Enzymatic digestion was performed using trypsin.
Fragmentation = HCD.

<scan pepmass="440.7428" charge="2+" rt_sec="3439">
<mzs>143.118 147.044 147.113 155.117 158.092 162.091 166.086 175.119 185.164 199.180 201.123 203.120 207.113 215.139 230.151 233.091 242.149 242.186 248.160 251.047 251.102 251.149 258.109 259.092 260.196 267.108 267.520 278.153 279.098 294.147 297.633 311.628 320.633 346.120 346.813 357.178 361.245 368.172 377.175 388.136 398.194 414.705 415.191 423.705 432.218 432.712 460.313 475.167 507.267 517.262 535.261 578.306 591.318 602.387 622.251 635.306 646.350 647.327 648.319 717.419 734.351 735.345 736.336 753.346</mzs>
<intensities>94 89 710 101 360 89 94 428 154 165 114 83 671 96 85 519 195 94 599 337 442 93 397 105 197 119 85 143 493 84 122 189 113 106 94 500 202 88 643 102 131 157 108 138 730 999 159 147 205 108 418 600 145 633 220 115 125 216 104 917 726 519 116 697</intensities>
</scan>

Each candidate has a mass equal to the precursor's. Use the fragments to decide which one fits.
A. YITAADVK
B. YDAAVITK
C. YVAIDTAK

B, YDAAVITK. Compare the matched b and y ions: 3 for A, 7 for B and 2 for C.

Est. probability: 99%
Explained peaks: {"y1": 147.113, "y2-H2O": 230.151, "AAV internal": 242.149, "y2": 248.160, "a2": 251.102, "DAA internal": 258.109, "b2": 279.098, "DAAV internal": 357.178, "y3": 361.245, "y4": 460.313, "y6": 602.387, "y7": 717.419}